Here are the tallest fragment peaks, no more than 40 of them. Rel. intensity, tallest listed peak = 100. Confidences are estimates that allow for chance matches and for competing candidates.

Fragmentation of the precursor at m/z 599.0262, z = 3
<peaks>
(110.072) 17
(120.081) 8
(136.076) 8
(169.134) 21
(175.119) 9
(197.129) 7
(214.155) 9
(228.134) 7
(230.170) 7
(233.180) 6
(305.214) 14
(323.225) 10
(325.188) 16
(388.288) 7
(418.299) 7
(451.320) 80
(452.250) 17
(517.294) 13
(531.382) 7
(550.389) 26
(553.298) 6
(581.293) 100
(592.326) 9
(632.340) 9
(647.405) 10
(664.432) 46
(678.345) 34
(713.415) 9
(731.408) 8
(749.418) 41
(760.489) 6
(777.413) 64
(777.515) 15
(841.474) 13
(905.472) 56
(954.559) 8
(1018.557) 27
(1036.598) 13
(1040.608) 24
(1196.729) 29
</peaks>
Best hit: (+304.21)-M(+15.99)EPVQLLNVK(+304.21)
How sure: 99%
Calculated monoisotopic mass: 1794.0570 Da; Cleavages seen: 9 of 9; Protein match: A-kinase anchor protein 12 isoform X1 (AKAP12, A0A9F3QTQ0); Residues: 93-102; Protein's organism: Python bivittatus; Order not shown by the fragments: none
Explained peaks:
<peaks>
(110.072) 17 ?
(120.081) 8 ?
(136.076) 8 ?
(169.134) 21 internal PV-CO
(175.119) 9 ?
(197.129) 7 internal PV
(214.155) 9 ?
(228.134) 7 internal VQ
(230.170) 7 ?
(233.180) 6 ?
(305.214) 14 whole tag
(323.225) 10 ?
(325.188) 16 internal PVQ
(388.288) 7 ?
(418.299) 7 ?
(451.320) 80 y1
(452.250) 17 b1
(517.294) 13 b2-CH4SO
(531.382) 7 ?
(550.389) 26 y2
(553.298) 6 a2
(581.293) 100 b2
(592.326) 9 ?
(632.340) 9 ?
(647.405) 10 y3-NH3
(664.432) 46 y3
(678.345) 34 b3
(713.415) 9 b4-CH4SO
(731.408) 8 ?
(749.418) 41 a4
(760.489) 6 y4-NH3
(777.413) 64 b4
(777.515) 15 y4
(841.474) 13 b5-CH4SO
(905.472) 56 b5
(954.559) 8 b6-CH4SO
(1018.557) 27 b6
(1036.598) 13 ?
(1040.608) 24 ?
(1196.729) 29 ?
</peaks>

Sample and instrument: The biological material was derived from Python bivittatus. Conditions of this sample: material: heart ventricle tissue; mixed: pooled feeding timepoints (TMT multiplex). Enzyme used for proteolysis: trypsin. Instrument for these spectra: Q Exactive HF-X. Note that fragments of known charge are reported as if singly charged.